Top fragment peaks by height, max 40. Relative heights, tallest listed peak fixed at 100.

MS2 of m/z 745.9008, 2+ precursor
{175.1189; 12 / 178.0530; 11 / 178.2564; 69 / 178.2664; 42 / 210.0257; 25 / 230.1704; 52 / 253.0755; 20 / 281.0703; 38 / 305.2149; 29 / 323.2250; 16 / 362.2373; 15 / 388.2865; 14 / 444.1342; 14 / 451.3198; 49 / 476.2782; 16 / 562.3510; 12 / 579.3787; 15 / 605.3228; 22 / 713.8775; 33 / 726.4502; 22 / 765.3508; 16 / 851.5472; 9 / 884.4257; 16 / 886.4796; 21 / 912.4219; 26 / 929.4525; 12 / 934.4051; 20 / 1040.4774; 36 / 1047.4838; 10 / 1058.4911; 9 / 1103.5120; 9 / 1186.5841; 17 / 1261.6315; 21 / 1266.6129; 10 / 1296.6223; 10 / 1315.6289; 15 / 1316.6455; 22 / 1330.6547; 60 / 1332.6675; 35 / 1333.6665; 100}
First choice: (tmtpro)-GNEC(cam)FQK(tmtpro), near certain
Formula: C52[13C]14H105N13[15N]4O19S | Precursor error: +1.7 ppm | Matched intensity: 29% | Cleavages seen: 6 of 6 | Protein match: Stress-induced-phosphoprotein 1 (Stip1, Q60864) | Position in protein: 367-373 | Observed mass: 1489.787 Da | Residues the ladder does not order: none
Assignments: 451.3198 is y1, 1040.4774 is b6, 305.2149 is cleaved tag, 912.4219 is b5, 605.3228 is b3, 726.4502 is y3, 886.4796 is y4, 884.4257 is a5, 765.3508 is b4, 476.2782 is b2, 362.2373 is b1, 579.3787 is y2, 562.3510 is y2-NH3

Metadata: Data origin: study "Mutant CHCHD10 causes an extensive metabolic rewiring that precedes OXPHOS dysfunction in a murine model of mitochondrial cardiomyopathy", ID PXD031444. Material from Mus musculus was analysed. The sample: material: heart. Digestion: trypsin. Instrument: Orbitrap Fusion Lumos; fragmentation: HCD.